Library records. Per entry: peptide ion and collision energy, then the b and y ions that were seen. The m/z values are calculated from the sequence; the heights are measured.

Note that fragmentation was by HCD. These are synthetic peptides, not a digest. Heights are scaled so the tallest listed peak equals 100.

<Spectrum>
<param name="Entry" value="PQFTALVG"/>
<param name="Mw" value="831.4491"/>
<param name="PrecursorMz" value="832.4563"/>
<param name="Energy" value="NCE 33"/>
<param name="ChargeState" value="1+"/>
<peak_mz>226.119 373.187 545.272 658.356 474.235 757.424</peak_mz>
<i>100 58 49 38 25 5</i>
<ann>"b2" "b3" "b5" "b6" "b4" "b7"</ann>
</Spectrum>

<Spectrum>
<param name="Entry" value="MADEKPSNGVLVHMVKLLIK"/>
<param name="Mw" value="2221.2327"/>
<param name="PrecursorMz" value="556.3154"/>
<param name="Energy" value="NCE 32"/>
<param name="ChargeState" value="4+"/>
<peak_mz>824.503 697.738 674.059 147.113 260.197 203.085 491.318 635.717 592.702 844.569 981.628 550.004 713.528 597.394 540.852 614.460 373.281 675.439 689.843 1080.696 1193.780 318.112 888.550 486.365 515.237 187.144 422.788 460.231 732.460 925.487 1142.551</peak_mz>
<i>100 93 57 31 24 22 22 17 15 15 15 9 9 8 6 6 5 5 5 5 5 4 4 3 3 2 2 2 2 2 2</i>
<ann>"y15++" "y19+++" "y18+++" "y1" "y2" "b2" "y8++" "y17+++" "y16+++" "y7" "y8" "y15+++" "y6" "y10++" "y9++" "y5" "y3" "y12++" "b13++" "y9" "y10" "b3" "y16++" "y4" "b10++" "y3++" "y7++" "b13+++" "y13++" "b17++" "b11"</ann>
</Spectrum>

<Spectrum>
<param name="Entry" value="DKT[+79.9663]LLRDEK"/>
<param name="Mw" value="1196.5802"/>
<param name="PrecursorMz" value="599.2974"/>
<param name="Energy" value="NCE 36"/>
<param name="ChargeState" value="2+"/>
<peak_mz>773.452 244.129 660.367 276.155 547.283 147.113 391.182 922.439 425.143 387.229</peak_mz>
<i>100 93 49 29 23 17 7 4 3 2</i>
<ann>"y6" "b2" "y5" "y2" "y4" "y1" "y3" "b7" "b3" "y6++"</ann>
</Spectrum>

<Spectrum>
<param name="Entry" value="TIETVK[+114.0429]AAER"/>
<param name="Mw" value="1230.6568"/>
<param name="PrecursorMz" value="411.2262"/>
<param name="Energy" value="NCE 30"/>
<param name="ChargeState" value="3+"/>
<peak_mz>446.236 375.199 688.374 215.139 175.119 787.442 344.690 304.162 394.225 888.490 344.182 444.749 445.229 1017.532 544.298</peak_mz>
<i>100 41 39 27 19 15 14 12 12 6 5 4 4 2 1</i>
<ann>"y4" "y3" "y5" "b2" "y1" "y6" "y5++" "y2" "y6++" "y7" "b3" "y7++" "b4" "y8" "b5"</ann>
</Spectrum>

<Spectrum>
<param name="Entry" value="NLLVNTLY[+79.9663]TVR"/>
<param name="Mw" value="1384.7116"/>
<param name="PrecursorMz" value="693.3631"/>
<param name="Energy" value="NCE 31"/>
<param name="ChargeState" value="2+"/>
<peak_mz>946.439 1045.508 341.218 228.134 1158.592 832.396 731.349 618.265 175.119 440.287 375.235 274.187 473.723 655.377</peak_mz>
<i>100 96 81 66 45 31 19 18 9 6 5 3 1 1</i>
<ann>"y7" "y8" "b3" "b2" "y9" "y6" "y5" "y4" "y1" "b4" "y3" "y2" "y7++" "b6"</ann>
</Spectrum>

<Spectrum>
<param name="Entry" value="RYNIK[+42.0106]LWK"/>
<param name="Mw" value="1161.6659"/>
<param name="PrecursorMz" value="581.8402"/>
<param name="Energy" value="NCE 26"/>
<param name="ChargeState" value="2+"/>
<peak_mz>830.488 1016.568 333.192 717.404 147.113 359.206 508.787 446.276 547.299 616.382 415.748 1006.572 729.466</peak_mz>
<i>100 56 46 40 30 24 24 12 7 7 5 4 1</i>
<ann>"b6" "b7" "y2" "b5" "y1" "b5++" "b7++" "y3" "b4" "y4" "b6++" "y7" "y5"</ann>
</Spectrum>